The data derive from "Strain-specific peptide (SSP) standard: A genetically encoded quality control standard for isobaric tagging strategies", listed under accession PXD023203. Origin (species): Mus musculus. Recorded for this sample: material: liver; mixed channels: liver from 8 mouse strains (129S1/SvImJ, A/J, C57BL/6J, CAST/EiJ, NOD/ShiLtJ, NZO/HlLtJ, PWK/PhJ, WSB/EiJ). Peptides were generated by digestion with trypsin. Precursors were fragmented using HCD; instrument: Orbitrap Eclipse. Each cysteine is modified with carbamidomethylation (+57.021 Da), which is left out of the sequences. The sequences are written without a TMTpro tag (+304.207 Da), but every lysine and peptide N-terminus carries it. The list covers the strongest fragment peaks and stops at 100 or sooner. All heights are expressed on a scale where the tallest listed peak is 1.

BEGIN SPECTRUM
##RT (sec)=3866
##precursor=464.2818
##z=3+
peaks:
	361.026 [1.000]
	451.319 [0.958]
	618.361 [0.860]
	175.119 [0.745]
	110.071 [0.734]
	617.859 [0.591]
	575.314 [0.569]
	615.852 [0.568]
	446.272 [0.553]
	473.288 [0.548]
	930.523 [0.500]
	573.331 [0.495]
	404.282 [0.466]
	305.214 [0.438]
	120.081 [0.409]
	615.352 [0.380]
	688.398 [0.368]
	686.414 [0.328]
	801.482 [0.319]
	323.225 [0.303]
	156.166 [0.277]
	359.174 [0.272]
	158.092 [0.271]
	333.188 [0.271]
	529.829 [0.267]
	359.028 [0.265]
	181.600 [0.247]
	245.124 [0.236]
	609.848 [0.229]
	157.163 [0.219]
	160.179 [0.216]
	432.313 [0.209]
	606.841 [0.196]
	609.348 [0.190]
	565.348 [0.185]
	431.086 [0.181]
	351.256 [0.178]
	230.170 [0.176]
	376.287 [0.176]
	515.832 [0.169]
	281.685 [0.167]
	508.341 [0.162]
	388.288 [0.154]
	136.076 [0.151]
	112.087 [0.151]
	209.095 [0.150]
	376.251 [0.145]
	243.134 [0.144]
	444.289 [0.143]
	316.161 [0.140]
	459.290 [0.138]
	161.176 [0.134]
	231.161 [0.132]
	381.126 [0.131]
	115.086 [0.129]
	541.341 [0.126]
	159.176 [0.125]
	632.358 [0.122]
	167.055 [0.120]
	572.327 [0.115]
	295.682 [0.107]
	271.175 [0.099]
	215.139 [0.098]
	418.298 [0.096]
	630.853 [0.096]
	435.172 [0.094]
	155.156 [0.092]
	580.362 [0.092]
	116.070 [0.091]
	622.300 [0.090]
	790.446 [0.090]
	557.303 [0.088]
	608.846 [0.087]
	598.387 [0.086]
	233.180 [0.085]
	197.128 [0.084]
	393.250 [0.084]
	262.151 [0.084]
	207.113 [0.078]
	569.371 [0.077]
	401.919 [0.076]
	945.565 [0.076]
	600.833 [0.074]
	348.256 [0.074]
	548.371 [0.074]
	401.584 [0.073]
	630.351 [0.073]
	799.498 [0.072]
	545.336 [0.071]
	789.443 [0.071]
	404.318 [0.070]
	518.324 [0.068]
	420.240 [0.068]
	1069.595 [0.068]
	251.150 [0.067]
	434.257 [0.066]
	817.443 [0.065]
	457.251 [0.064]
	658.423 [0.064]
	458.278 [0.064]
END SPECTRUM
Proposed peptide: RELLELASR - 99%
PTMs: only the fixed ones
Calculated mass: 1389.8265 Da
Share of listed intensity explained: 33%
Backbone bonds with an ion: 8 of 8
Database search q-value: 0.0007
Source protein: Vigilin (Hdlbp, Q8VDJ3)
Position in protein: 495-503
Taxon: Mus musculus
Precursor neutral mass: 1389.824 Da
Order not shown by the fragments: none
Fragment ions: y1 = 175.12; y5 = 575.31; y4 = 446.27; b5 2+ = 473.29; y8 = 930.52; b2-NH3 = 573.33; cleaved tag = 305.21; y6 = 688.40; b3-NH3 = 686.41; y7 = 801.48; y1-NH3 = 158.09; y3 = 333.19; b6 2+ = 529.83; y2-NH3 = 245.12; b7 2+ = 565.35; imm R-NH3 = 112.09; y3-NH3 = 316.16; b1 2+ = 231.16; b2 2+ = 295.68; y5-H2O = 557.30; y2 = 262.15; b5 = 945.57; b4-NH3 = 799.50; y8-NH3 2+ = 457.25; p-H2O 3+ = 458.28